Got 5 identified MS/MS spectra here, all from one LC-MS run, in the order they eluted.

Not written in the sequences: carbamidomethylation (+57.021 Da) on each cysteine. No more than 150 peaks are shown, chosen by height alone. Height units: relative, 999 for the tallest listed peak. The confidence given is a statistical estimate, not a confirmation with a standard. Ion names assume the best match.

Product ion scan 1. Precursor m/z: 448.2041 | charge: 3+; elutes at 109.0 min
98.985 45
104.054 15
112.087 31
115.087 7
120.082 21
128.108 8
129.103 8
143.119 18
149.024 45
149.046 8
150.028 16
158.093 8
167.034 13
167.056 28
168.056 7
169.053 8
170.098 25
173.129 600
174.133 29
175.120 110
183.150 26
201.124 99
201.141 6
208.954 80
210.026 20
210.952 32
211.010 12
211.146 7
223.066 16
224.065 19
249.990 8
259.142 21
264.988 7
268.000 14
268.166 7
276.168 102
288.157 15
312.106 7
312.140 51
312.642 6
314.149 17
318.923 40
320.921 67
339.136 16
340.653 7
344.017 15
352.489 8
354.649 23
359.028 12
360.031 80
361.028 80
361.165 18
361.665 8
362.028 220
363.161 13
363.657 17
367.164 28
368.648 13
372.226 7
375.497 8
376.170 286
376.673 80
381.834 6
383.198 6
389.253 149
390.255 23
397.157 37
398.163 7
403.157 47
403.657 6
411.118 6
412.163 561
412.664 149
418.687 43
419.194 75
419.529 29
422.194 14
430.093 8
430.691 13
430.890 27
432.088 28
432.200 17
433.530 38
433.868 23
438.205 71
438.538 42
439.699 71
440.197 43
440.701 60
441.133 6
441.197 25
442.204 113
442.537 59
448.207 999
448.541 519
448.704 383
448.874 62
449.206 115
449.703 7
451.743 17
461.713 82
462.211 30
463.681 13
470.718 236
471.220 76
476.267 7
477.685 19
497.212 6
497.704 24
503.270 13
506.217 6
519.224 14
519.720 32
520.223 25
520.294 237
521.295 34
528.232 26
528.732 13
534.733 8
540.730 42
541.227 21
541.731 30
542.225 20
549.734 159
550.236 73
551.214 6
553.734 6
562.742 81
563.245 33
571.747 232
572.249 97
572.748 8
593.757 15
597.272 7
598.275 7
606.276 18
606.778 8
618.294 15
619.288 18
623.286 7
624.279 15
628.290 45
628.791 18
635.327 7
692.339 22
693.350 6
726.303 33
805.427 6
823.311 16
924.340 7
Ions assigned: 104.05 is immonium M | 112.09 is immonium R-NH3 | 158.09 is y1-NH3+ | 173.13 is a2+ | 174.13 is a2+ M+1 | 175.12 is y1+ | 201.12 is b2+ | 259.14 is y2-NH3+ | 268.17 is PLG internal | 276.17 is y2+ | 288.16 is b3+ | 352.49 is y9+++ | 372.23 is y3-NH3+ | 389.25 is y3+ | 390.26 is y3+ M+1 | 419.19 is y11+++ | 419.53 is y11+++ M+1 | 441.13 is b4+ | 442.20 is precursor-H2O+++ | 442.54 is precursor-H2O+++ M+1 | 448.21 is precursor+++ | 448.54 is precursor+++ M+1 | 448.87 is precursor+++ M+2 | 451.74 is y8++ | 503.27 is y4-NH3+ | 519.22 is y9-H2O++ | 519.72 is y9-NH3++ | 520.22 is y9-NH3++ M+1 | 520.29 is y4+ | 521.30 is y4+ M+1 | 528.23 is y9++ | 528.73 is y9++ M+1 | 562.74 is y10-H2O++ | 563.25 is y10-H2O++ M+1 | 571.75 is y10++ | 572.25 is y10++ M+1 | 572.75 is y10++ M+2 | 618.29 is y5-NH3+ | 619.29 is y11-H2O++ | 628.29 is y11++ | 628.79 is y11++ M+1 | 635.33 is y5+ | 692.34 is y6+ | 805.43 is y7+ | 823.31 is b8+
Best hit: SLSDPLGDMLTR with a calcium ion in place of two protons (+37.947 Da) (unlocalised)
Match confidence: 0.90
Precursor neutral mass: 1341.590 Da

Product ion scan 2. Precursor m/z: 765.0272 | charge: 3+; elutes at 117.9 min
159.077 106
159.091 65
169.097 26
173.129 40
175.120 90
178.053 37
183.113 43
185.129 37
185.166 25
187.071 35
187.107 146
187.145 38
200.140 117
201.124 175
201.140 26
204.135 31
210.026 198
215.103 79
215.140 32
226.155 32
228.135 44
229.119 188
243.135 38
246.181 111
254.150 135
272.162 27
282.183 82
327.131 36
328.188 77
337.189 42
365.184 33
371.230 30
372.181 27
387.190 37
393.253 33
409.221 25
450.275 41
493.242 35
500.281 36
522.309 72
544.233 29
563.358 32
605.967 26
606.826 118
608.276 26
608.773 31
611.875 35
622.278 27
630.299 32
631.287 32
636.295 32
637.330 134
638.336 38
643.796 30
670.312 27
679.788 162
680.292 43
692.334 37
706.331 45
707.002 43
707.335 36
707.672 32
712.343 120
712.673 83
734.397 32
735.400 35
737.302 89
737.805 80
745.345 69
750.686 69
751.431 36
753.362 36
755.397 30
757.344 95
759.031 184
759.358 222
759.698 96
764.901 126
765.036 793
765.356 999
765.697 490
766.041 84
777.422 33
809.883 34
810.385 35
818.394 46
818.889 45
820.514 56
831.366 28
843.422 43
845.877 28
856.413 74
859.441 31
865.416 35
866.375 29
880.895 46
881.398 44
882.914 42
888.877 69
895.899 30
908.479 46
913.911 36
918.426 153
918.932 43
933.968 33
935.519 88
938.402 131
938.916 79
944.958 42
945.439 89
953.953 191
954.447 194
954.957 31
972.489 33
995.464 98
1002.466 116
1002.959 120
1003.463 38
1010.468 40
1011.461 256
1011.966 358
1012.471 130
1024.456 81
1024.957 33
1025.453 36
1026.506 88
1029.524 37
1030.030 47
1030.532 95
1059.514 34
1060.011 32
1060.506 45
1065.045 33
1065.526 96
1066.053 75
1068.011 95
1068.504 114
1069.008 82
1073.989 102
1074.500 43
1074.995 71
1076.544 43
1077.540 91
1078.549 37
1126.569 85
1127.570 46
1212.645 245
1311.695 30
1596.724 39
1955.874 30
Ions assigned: 159.08 is b2+ | 246.18 is y2+ | 254.15 is b3-H2O+ | 272.16 is b3+ | 282.18 is y5++ | 371.23 is EKL internal | 387.19 is b4+ | 393.25 is y3+ | 450.28 is y4+ | 563.36 is y5+ | 712.34 is y19+++ | 712.67 is y19+++ M+1 | 759.03 is precursor-H2O+++ | 759.36 is precursor-H2O+++ M+1 | 759.70 is precursor-H2O+++ M+2 | 765.04 is precursor+++ | 809.88 is y14-NH3++ | 810.39 is y14-NH3++ M+1 | 818.39 is y14++ | 818.89 is y14++ M+1 | 882.91 is y15++ | 918.43 is y16++ | 918.93 is y16++ M+1 | 935.52 is y8+ | 944.96 is y17-H2O++ | 945.44 is y17-NH3++ | 953.95 is y17++ | 954.45 is y17++ M+1 | 954.96 is y17++ M+2 | 1002.47 is y18-H2O++ | 1011.46 is y18++ | 1011.97 is y18++ M+1 | 1012.47 is y18++ M+2 | 1024.46 is b19++ | 1024.96 is b19++ M+1 | 1025.45 is b19++ M+2 | 1068.01 is y19++ | 1068.50 is y19++ M+1 | 1069.01 is y19++ M+2 | 1073.99 is b20++ | 1074.50 is b20++ M+1 | 1075.00 is b20++ M+2
Best hit: GTIDAAEFVGPFDDEKLGFVK plus a calcium ion in place of two protons (+37.947 Da), site not determined
Match confidence: 0.90
Precursor neutral mass: 2292.060 Da

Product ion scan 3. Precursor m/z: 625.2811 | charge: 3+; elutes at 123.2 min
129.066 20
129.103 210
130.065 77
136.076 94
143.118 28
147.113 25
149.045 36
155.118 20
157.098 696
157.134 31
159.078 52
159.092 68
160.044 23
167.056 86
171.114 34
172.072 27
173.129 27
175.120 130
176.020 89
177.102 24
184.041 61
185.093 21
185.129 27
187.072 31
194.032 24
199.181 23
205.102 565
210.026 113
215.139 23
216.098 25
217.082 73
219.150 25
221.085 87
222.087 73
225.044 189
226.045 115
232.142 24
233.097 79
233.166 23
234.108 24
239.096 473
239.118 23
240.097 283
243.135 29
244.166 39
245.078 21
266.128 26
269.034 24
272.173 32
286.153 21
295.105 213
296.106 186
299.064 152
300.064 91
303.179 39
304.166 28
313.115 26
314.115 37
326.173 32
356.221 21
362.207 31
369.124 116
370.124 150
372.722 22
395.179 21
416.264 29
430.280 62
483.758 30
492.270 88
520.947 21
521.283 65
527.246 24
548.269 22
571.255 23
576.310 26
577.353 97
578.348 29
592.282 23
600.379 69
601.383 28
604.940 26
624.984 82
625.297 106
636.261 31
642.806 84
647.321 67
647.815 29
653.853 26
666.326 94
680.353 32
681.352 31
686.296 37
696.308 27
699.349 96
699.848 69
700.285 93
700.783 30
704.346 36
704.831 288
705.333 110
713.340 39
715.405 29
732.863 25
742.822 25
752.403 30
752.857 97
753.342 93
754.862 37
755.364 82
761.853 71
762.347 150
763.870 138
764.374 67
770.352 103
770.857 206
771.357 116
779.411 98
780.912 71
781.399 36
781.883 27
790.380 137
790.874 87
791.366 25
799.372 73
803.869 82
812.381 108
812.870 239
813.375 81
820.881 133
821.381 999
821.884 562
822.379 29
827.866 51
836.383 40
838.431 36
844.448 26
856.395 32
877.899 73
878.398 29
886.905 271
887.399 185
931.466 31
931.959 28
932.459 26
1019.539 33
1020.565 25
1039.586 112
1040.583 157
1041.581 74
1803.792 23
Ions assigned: 205.10 is a2+ | 216.10 is y2-H2O+ | 217.08 is y2-NH3+ | 233.10 is b2+ | 234.11 is y2+ | 362.21 is y3+ | 642.81 is y11++ | 699.35 is y12++ | 699.85 is y12++ M+1 | 754.86 is y13-H2O++ | 755.36 is y13-NH3++ | 763.87 is y13++ | 764.37 is y13++ M+1 | 812.38 is y14-H2O++ | 812.87 is y14-NH3++ | 813.38 is y14-NH3++ M+1 | 820.88 is b14++ | 821.38 is y14++ | 821.88 is y14++ M+1 | 822.38 is y14++ M+2 | 877.90 is b15++ | 878.40 is b15++ M+1 | 886.91 is y15++ | 887.40 is y15++ M+1
Best hit: TMDELMAQAIEQIKNT, carrying a calcium ion in place of two protons (+37.947 Da) at an undetermined site
Match confidence: 0.90
Precursor neutral mass: 1872.821 Da

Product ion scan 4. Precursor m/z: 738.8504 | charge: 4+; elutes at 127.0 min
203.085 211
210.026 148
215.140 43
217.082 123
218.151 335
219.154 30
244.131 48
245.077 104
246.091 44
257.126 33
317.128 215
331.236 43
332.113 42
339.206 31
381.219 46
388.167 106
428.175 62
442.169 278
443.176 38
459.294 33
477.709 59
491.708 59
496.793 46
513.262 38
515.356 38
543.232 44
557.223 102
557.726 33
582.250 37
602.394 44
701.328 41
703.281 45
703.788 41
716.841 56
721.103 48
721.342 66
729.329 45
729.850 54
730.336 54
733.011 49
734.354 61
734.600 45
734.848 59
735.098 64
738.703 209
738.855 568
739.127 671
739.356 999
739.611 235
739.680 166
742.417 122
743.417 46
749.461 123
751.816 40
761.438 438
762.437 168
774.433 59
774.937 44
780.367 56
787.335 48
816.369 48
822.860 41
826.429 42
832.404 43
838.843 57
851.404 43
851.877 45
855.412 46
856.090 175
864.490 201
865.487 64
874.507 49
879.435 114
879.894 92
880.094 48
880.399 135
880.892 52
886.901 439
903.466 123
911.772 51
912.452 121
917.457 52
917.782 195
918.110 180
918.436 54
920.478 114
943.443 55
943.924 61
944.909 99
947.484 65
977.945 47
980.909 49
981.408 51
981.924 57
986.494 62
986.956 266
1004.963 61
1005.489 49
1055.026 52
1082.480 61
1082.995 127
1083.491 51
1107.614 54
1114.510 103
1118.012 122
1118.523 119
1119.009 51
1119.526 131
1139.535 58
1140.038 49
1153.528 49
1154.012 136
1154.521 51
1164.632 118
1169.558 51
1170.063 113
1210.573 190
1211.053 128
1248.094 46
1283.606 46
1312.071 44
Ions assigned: 203.09 is b2+ | 218.15 is y2+ | 219.15 is y2+ M+1 | 257.13 is NAA internal | 317.13 is b3+ | 331.24 is y3+ | 388.17 is b4+ | 442.17 is b5-NH3+ | 443.18 is b5-NH3+ M+1 | 496.79 is y9++ | 515.36 is y5+ | 602.39 is y6+ | 734.35 is precursor-H2O++++ | 734.60 is precursor-NH3++++ | 734.85 is precursor-NH3++++ M+1 | 735.10 is precursor-NH3++++ M+2 | 738.86 is precursor++++ | 749.46 is y7+ | 774.43 is y15++ | 774.94 is y15++ M+1 | 864.49 is y8+ | 865.49 is y8+ M+1 | 879.44 is y25+++ | 917.46 is y26+++ | 920.48 is y17++ | 1107.61 is y10+ | 1164.63 is y11+ | 1169.56 is y21++ | 1170.06 is y21++ M+1 | 1210.57 is y22-NH3++
Best hit: AMNAAGVTEVMYEGVNIGDKDFSALIAK, carrying a calcium ion in place of two protons (+37.947 Da) at an undetermined site
Match confidence: 0.90
Precursor neutral mass: 2951.372 Da

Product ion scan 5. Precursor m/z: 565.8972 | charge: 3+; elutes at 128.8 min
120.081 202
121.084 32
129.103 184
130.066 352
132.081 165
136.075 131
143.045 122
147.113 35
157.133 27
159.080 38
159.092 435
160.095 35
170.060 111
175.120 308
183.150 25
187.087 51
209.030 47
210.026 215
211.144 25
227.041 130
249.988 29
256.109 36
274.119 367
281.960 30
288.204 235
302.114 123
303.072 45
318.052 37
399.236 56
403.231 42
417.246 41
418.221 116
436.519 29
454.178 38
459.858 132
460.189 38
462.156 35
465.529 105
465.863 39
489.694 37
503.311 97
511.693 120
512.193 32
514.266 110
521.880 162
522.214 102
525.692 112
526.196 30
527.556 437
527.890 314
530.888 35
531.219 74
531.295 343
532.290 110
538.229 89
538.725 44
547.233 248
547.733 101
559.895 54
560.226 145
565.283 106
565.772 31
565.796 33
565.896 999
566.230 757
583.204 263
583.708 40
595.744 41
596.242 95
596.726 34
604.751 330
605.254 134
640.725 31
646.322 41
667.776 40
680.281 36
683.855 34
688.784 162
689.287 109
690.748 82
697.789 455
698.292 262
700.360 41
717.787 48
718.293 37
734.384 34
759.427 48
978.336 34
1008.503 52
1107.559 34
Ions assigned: 120.08 is immonium F | 121.08 is immonium F M+1 | 136.08 is immonium Y | 159.09 is immonium W | 160.10 is immonium W M+1 | 175.12 is y1+ | 274.12 is a2+ | 288.20 is y2+ | 302.11 is b2+ | 399.24 is y3-H2O+ | 417.25 is y3+ | 465.53 is y10+++ | 465.86 is y10+++ M+1 | 514.27 is y4-NH3+ | 527.56 is y11+++ | 527.89 is y11+++ M+1 | 531.30 is y4+ | 538.23 is y8-H2O++ | 538.73 is y8-H2O++ M+1 | 547.23 is y8++ | 547.73 is y8++ M+1 | 559.90 is precursor-H2O+++ | 560.23 is precursor-NH3+++ | 565.90 is precursor+++ | 566.23 is precursor+++ M+1 | 595.74 is y9-H2O++ | 596.24 is y9-NH3++ | 604.75 is y9++ | 605.25 is y9++ M+1 | 688.78 is y10-H2O++ | 689.29 is y10-H2O++ M+1 | 697.79 is y10++ | 698.29 is y10++ M+1
Best hit: DWWDFYVDNEIR with a calcium ion in place of two protons (+37.947 Da); the site is not settled
Match confidence: 0.90
Precursor neutral mass: 1694.670 Da

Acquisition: The protease here was trypsin. Source instrument: Q Exactive.